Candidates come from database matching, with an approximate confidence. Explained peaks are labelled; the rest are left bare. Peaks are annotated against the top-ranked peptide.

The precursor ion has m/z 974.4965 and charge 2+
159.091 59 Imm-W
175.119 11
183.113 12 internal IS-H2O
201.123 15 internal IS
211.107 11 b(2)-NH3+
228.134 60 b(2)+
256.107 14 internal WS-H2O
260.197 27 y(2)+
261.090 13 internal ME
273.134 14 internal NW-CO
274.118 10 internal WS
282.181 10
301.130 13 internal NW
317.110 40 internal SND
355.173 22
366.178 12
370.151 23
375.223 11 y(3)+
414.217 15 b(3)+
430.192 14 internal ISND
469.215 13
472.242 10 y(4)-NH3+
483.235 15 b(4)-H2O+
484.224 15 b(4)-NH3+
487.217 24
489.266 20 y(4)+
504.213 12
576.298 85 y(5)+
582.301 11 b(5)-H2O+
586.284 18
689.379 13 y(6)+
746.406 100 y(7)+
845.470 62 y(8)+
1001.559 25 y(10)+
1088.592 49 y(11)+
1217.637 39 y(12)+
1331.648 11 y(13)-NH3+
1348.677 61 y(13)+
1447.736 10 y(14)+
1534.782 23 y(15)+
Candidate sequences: {"LNWSVMESGVVGISNDIK": "very high"}
Mods: none
Formula: C85H138N22O28S
Precursor mass error: +0.7 ppm
Share of listed intensity explained: 86%
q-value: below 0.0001
Measured neutral mass: 1946.978 Da
Order not fixed by the main ion series: L1-N2, G9-V10, I17-K18

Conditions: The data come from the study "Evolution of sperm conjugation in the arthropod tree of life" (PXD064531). Experimental condition: organism: Cuerna striata; material: spermatostyles (pooled from several males); extract: SDS-PAGE gel slice, in-gel tryptic digest; fraction: gel slice 4. Enzyme: trypsin. The peptides were measured on Orbitrap Fusion Lumos.